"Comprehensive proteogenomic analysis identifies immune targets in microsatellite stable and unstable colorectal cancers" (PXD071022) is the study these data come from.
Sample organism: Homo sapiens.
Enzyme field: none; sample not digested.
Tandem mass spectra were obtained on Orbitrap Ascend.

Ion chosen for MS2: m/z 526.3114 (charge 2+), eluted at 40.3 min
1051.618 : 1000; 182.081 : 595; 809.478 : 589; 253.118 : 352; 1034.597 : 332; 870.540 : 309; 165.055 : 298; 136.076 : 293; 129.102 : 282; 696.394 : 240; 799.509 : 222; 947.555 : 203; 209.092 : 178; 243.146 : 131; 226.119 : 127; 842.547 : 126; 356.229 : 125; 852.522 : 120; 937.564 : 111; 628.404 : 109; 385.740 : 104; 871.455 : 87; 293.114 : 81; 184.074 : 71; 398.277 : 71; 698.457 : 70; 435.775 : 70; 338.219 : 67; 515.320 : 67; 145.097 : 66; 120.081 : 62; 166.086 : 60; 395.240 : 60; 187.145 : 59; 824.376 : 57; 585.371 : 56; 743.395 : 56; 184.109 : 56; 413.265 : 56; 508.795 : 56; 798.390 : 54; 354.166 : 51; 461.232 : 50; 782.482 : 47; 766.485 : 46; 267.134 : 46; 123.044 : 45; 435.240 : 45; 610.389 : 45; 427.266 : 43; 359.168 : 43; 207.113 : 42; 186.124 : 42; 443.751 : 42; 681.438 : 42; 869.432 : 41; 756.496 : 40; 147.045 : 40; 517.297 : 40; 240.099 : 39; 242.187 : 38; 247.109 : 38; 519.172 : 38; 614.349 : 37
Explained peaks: 182.081: y1+ +Y | 253.118: y2+ +A | 354.166: y3+ +T | 696.394: y6+ +KTI | 809.478: y7+ +L | 243.146: b2+ +NK | 356.229: b3+ +L | 585.371: b5+ +KT | 698.457: b6+ +I | 799.509: b7+ +T | 870.540: b8+ +A | 435.775: b8++ | 226.119: b2-NH3+ | 338.219: b3-H2O+ | 782.482: b7-NH3+ | 842.547: a8+ | 1051.618: p+ | 242.187: KL internal | 136.076: imm(Y)
Likeliest peptide: NKLKTITAY
Confidence: 99%
Molecular formula: C48H82N12O14; Precursor mass error: +0.9 ppm
Likely also present: GKVLTDEQY, 2+, precursor 526.77. Ions: 186.124: b2+ | 398.277: b4+ | 614.349: b6+ | 743.395: b7+ | 871.455: b8+